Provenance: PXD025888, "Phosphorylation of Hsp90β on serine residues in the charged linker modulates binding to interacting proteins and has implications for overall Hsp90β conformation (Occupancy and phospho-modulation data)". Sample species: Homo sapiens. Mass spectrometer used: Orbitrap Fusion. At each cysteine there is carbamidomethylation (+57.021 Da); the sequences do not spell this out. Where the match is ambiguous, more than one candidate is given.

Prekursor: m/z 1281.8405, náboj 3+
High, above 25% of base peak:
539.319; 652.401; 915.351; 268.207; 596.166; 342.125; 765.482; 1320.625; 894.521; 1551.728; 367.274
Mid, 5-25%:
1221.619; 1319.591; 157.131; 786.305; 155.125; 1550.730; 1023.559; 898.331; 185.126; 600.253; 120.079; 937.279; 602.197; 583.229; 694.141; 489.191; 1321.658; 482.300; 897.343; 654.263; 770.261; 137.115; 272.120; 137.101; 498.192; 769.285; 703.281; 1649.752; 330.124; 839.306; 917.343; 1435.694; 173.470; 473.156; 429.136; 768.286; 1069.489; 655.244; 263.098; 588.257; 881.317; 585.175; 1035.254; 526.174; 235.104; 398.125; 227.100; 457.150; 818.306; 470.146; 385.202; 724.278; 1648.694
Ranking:
1. ALENGDADEPS[+79.9663]FS[+79.9663]DPEDFVDDVS[+79.9663]EEELLGDVLK[+8.0142] (near certain, 99%)
PTMs: phosphorylation on S11, phosphorylation on S13, phosphorylation on S23 and a heavy SILAC label on K33; Precursor error: -0.8 ppm; Protein's organism: Homo sapiens; Observed mass: 3842.500 Da; Residues whose order the peaks leave open: A1-L2, E3-D6, A7-D8, P10-V19, D20-V22, S23-E24
Peak labels: 120.079 -> immonium F, 137.115 -> y1-H2O, 155.125 -> y1, 157.131 -> a2, 185.126 -> b2, 227.100 -> internal EP, 235.104 -> internal DF-CO, 263.098 -> internal DF, 268.207 -> y2, 272.120 -> internal GDV, 330.124 -> internal VDD, 342.125 -> internal DEP, 367.274 -> y3, 385.202 -> internal LGDV, 457.150 -> internal DPED, 482.300 -> y4, 489.191 -> internal PEDF, 539.319 -> y5, 583.229 -> b6-NH3, 588.257 -> internal PEDFV, 600.253 -> b6, 652.401 -> y6, 654.263 -> b7-NH3, 694.141 -> internal PS[+79.9663]FS[+79.9663]D, 703.281 -> internal PEDFVD, 765.482 -> y7, 769.285 -> b8-NH3, 786.305 -> b8, 894.521 -> y8, 897.343 -> b9-H2O, 898.331 -> b9-NH3, 915.351 -> b9, 1023.559 -> y9, 1069.489 -> y19-H3PO4++, 1221.619 -> y11-H3PO4, 1319.591 -> y11, 1435.694 -> y13-H3PO4, 1550.730 -> y14-H3PO4, 1551.728 -> y14-H3PO4 isotope, 1648.694 -> y14